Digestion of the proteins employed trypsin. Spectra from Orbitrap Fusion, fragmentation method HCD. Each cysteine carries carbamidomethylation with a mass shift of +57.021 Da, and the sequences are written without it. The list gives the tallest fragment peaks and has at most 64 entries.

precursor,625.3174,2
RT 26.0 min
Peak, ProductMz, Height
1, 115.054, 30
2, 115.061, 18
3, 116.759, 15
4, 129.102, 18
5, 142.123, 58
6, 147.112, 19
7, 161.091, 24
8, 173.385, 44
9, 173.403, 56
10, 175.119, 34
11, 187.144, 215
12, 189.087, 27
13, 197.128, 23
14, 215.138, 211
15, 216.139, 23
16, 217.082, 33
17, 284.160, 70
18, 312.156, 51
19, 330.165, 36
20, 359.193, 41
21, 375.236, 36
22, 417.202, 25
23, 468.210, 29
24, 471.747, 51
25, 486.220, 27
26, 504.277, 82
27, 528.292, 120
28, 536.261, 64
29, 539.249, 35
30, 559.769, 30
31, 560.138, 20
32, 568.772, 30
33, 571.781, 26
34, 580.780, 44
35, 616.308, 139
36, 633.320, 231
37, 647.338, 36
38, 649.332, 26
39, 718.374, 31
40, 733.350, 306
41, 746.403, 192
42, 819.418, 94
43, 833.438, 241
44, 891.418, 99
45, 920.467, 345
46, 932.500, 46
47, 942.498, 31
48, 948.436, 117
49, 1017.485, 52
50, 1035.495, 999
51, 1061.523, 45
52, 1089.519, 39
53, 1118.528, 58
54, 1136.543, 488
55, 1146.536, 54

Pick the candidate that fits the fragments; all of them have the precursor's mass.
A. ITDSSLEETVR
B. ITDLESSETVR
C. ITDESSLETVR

Answer: A (ITDSSLEETVR).

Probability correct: 99%
Fragment ions: 1035.495 -> y9, 1136.543 -> y10, 920.467 -> y8, 833.438 -> y7, 633.320 -> y5, 187.144 -> a2, 215.138 -> b2, 746.403 -> y6, 616.308 -> precursor-H2O^2, 504.277 -> y4, 1118.528 -> y10-H2O, 1017.485 -> y9-H2O, 312.156 -> b3-H2O, 330.165 -> b3, 375.236 -> y3, 175.119 -> y1, 217.082 -> internal TD, 568.772 -> y10^2, 559.769 -> y10-H2O^2, 189.087 -> internal TD-CO, 486.220 -> b5-H2O, 417.202 -> b4, 197.128 -> b2-H2O